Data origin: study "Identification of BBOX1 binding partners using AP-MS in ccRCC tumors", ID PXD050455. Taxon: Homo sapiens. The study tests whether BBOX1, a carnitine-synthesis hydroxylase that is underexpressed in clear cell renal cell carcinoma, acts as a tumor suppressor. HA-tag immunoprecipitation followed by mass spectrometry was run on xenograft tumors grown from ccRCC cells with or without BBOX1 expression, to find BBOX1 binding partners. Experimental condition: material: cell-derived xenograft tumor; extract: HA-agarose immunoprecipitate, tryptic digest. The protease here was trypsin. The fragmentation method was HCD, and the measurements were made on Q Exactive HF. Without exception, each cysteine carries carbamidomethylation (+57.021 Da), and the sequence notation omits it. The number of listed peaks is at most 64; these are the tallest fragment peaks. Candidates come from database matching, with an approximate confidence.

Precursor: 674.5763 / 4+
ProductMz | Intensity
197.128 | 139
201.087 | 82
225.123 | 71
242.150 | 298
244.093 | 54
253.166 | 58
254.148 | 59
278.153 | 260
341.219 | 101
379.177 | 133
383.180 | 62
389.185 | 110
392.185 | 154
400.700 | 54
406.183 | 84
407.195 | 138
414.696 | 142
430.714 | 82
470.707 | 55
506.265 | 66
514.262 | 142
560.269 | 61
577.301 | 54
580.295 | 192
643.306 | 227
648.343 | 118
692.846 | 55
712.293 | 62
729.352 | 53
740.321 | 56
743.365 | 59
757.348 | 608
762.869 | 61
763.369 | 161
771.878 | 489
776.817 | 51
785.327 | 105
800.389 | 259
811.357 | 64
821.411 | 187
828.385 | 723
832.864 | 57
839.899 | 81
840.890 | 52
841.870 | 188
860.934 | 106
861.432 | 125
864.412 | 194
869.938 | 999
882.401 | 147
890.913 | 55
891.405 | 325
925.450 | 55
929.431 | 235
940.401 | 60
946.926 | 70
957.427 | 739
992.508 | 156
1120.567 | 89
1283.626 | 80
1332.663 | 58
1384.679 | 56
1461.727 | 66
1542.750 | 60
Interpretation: LREDENAEPVGTTYQKTDAAVEMK (almost certain)
Chemical formula: C113H183N31O43S; Calculated mass: 2694.2807 Da; Error: -1.7 ppm; From protein: Drebrin (DBN1, Q16643); Protein's organism: Homo sapiens; Order taken from the database: L1-D4, M23-K24
What each peak is: 197.128 PV internal | 201.087 AE internal | 242.150 AAV internal | 244.093 EN internal | 253.166 b_2-NH3 | 254.148 PVG internal | 278.153 y_2 | 379.177 b_6^2 | 389.185 y_3-H2O | 406.183 b_7-NH3^2 | 407.195 y_3 | 414.696 b_7^2 | 470.707 b_8-NH3^2 | 506.265 y_4 | 514.262 b_4 | 577.301 y_5 | 580.295 y_16^3 | 643.306 b_5 | 648.343 y_6 | 692.846 y_12^2 | 729.352 a_6 | 740.321 b_6-NH3 | 743.365 y_13^2 | 757.348 b_6 | 762.869 y_14-H2O^2 | 763.369 y_7 | 771.878 y_14^2 | 800.389 a_7 | 811.357 b_7-NH3 | 821.411 y_15^2 | 828.385 b_7 | 860.934 y_16-H2O^2 | 861.432 y_16-NH3^2 | 864.412 y_8 | 869.938 y_16^2 | 925.450 y_17-H2O^2 | 929.431 a_8 | 940.401 b_8-NH3 | 957.427 b_8 | 992.508 y_9 | 1120.567 y_10 | 1283.626 y_11 | 1384.679 y_12 | 1542.750 y_14